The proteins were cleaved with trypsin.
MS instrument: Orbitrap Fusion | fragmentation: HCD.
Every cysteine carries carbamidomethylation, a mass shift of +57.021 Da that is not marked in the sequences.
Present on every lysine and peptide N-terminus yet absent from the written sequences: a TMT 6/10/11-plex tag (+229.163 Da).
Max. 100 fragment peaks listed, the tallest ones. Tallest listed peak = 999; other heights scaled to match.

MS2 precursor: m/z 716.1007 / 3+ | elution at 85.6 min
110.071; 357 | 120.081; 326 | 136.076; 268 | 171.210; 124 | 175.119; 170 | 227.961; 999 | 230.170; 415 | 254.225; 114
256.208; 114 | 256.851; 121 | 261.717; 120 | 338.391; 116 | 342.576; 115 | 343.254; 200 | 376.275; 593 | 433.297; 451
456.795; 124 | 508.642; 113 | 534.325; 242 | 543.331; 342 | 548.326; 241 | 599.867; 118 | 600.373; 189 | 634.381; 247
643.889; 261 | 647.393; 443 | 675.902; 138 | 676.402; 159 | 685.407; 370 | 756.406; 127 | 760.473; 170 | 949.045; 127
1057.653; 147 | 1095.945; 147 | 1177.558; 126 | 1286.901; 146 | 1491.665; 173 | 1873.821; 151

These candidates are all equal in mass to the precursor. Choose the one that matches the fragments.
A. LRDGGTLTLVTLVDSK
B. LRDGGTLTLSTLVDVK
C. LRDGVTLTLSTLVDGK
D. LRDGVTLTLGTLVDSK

C, LRDGVTLTLSTLVDGK.

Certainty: 0.99
Explained peaks: 376.275 [y1] | 433.297 [y2] | 548.326 [y3] | 647.393 [y4] | 760.473 [y5] | 343.254 [b1] | 543.331 [b8++] | 599.867 [b9++] | 534.325 [b8-H2O++] | 634.381 [b10-H2O++] | 685.407 [b11-NH3++] | 230.170 [tag ion]